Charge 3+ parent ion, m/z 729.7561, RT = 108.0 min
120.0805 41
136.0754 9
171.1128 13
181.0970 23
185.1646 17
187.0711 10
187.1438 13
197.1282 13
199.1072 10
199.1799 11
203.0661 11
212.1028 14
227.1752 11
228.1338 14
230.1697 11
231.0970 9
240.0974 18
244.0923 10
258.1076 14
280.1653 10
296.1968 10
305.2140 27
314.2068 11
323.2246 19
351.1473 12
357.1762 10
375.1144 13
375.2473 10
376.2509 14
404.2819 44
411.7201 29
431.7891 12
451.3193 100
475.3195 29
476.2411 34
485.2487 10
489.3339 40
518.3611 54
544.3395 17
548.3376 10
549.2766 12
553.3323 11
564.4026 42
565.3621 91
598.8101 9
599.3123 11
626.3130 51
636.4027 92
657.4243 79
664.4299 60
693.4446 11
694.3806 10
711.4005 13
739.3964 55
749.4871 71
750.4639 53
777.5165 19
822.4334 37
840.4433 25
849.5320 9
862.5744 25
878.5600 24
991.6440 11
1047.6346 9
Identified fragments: 296.1968: int VLT-H2O, 305.2140: tag ion, 314.2068: int VLT, 357.1762: int EQV, 404.2819: b1, 451.3193: y1, 475.3195: b2, 548.3376: y2-NH3, 565.3621: y2, 626.3130: b3, 664.4299: y3, 711.4005: a4, 739.3964: b4, 777.5165: y4, 822.4334: b5-H2O, 840.4433: b5, 878.5600: y5, 991.6440: y6
Peptide call: (tmtpro)-VAC(triox)ITEQVLTLVNK(tmtpro) (0.90)
Mods: a TMTpro tag on the N-terminus, trioxidation on C3 and a TMTpro tag on K14
Elemental formula: C83[13C]14H169N19[15N]4O30S
Error: -0.6 ppm
Matched intensity: 39%
Bond coverage: 11 of 13
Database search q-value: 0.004
Protein's organism: Homo sapiens

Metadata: The sample is from Homo sapiens. The sample was digested using trypsin. Fragmentation was carried out by HCD, with Orbitrap Exploris 480 as the instrument.